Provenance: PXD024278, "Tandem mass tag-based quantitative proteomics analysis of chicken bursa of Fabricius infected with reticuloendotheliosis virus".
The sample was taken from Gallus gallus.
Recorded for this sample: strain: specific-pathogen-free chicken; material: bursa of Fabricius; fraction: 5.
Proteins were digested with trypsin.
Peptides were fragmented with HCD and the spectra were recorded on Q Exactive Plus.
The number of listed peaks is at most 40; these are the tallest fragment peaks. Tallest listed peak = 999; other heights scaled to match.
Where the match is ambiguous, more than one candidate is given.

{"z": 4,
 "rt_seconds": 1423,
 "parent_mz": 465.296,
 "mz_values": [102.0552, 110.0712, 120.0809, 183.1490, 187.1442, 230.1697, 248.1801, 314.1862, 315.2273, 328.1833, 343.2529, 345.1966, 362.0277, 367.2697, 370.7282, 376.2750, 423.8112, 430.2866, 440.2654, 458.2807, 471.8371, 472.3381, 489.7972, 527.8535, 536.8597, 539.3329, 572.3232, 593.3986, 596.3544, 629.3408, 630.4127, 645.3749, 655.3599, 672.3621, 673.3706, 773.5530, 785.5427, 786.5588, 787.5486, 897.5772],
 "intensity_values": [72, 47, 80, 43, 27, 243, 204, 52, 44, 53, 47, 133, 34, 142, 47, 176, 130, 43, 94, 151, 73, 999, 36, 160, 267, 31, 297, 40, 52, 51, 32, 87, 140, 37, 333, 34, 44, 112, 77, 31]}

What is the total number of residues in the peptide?
Number of residues: 10.

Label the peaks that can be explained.
ion	m/z
y1 +K(+229.16)	376.2750
y2^2+ +K(+229.16)	367.2697
y3^2+ +L	423.8112
y4^2+ +P	472.3381
y4^3+	315.2273
y5^2+ +E	536.8597
y6^2+ +L	593.3986
b1 +(+229.16)-D	345.1966
b2 +I	458.2807
b3 +N	572.3232
b4 +T	673.3706
y5-H2O^2+	527.8535
b2-H2O	440.2654
b4-H2O	655.3599
a2	430.2866
a4	645.3749
imm(E)	102.0552
intact tag	230.1697

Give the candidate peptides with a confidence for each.
  (+229.16)-DINTLEPLK(+229.16)K(+229.16) (very strong)

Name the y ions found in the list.
y1, y2, y3, y4, y5 and y6.